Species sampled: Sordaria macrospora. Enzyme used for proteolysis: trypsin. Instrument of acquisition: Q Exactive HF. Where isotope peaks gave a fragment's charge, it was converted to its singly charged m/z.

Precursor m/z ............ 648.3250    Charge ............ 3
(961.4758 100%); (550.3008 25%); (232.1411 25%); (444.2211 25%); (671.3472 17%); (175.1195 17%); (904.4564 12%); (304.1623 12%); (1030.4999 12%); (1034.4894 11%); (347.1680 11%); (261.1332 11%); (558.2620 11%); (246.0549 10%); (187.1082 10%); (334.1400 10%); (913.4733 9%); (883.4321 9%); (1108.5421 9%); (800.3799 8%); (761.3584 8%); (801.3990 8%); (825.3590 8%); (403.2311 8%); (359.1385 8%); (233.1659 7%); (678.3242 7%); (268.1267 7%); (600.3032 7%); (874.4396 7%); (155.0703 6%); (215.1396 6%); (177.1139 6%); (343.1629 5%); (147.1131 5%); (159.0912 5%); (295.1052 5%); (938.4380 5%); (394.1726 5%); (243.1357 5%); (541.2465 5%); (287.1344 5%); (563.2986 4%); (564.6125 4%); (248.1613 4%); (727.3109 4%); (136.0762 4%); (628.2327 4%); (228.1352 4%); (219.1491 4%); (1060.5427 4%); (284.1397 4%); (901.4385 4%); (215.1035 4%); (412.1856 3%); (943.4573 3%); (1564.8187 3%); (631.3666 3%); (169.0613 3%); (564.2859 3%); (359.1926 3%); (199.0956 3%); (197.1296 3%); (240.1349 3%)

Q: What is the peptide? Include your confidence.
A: DVQKEPWFLEINPN(+0.98)GR [high]

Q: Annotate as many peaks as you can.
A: 175.1195 is y1; 232.1411 is y2; 347.1680 is y3; 444.2211 is y4; 558.2620 is y5; 671.3472 is y6; 913.4733 is y8; 1060.5427 is y9; 215.1035 is b2; 343.1629 is b3; 600.3032 is b5; 883.4321 is b7; 1030.4999 is b8; 187.1082 is a2; 159.0912 is W immonium